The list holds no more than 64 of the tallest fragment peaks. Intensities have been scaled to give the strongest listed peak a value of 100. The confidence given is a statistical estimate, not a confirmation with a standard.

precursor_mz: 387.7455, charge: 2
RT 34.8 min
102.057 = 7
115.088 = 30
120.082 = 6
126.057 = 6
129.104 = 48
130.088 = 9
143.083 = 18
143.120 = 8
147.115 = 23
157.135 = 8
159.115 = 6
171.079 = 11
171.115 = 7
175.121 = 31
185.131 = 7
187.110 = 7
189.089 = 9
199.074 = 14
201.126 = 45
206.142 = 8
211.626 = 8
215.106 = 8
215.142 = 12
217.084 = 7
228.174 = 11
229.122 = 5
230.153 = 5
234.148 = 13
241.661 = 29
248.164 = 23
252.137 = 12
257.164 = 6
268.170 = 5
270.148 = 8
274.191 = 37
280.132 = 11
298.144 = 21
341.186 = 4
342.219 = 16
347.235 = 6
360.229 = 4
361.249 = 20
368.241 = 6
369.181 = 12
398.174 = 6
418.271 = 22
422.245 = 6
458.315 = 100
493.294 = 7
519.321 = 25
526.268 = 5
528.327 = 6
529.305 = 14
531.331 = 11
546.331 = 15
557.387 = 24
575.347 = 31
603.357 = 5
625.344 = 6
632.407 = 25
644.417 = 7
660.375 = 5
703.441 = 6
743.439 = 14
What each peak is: a2 at 115.088 | y1-H2O at 129.104 | y1-NH3 at 130.088 | b2 at 143.083 | y1 at 147.115 | y4-NH3++ at 201.126 | a3 at 228.174 | y2 at 234.148 | y3 at 347.235 | y4 at 418.271 | y5 at 519.321 | y6 at 632.407 | y7 at 703.441
Potential peptides:
* AALTALSK | 0.99
Formula: C34H63N9O11
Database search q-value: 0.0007
Measured neutral mass: 773.476 Da
Cleavage: one end was not made by the enzyme
Stretches of unproven order: none

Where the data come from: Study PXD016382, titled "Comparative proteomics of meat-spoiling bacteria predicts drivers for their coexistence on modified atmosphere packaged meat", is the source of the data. Experimental condition: material: bacterial cells; medium: meat simulation medium; time: exponential growth phase. Enzymatic digestion was performed using trypsin. Fragment spectra were generated by HCD and measured on Q Exactive HF-X.